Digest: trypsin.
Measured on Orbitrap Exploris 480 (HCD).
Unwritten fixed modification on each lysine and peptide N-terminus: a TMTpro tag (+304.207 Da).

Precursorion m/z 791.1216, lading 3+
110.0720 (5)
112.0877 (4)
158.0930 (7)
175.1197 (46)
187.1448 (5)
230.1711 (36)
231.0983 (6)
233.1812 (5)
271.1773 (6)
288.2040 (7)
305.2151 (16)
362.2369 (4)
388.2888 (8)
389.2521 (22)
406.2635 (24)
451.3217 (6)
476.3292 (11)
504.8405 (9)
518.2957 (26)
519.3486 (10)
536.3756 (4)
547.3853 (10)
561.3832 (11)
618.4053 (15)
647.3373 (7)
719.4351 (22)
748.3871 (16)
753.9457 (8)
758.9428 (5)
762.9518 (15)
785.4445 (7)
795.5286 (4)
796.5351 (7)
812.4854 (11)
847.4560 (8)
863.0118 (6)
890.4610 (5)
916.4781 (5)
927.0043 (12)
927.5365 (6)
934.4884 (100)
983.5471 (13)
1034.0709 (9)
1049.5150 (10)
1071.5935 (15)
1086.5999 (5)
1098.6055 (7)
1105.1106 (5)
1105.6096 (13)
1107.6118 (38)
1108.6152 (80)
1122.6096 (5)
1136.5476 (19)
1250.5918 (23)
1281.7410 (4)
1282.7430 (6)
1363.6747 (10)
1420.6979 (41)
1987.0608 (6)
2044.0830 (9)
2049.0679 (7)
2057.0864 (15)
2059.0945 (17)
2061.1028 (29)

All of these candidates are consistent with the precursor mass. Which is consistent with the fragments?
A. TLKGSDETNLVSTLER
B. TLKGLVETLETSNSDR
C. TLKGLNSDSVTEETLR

The answer is C.

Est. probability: 99%
Matched peaks: imm R-NH3 = 112.0877 | y1-NH3 = 158.0930 | y1 = 175.1197 | int(TE) = 231.0983 | y2-NH3 = 271.1773 | y2 = 288.2040 | tag ion = 305.2151 | y3 = 389.2521 | b1 = 406.2635 | b3²⁺ = 476.3292 | b4²⁺ = 504.8405 | y4 = 518.2957 | b2 = 519.3486 | b5²⁺ = 561.3832 | b6²⁺ = 618.4053 | y5 = 647.3373 | b8²⁺ = 719.4351 | y6 = 748.3871 | b9-H2O²⁺ = 753.9457 | b9²⁺ = 762.9518 | parent-NH3³⁺ = 785.4445 | b10²⁺ = 812.4854 | y7 = 847.4560 | b11²⁺ = 863.0118 | y8-H2O = 916.4781 | y14²⁺ = 927.0043 | b12²⁺ = 927.5365 | y8 = 934.4884 | y15²⁺ = 983.5471 | b14-NH3²⁺ = 1034.0709 | y9 = 1049.5150 | y10 = 1136.5476 | y11 = 1250.5918 | y12 = 1363.6747 | y13 = 1420.6979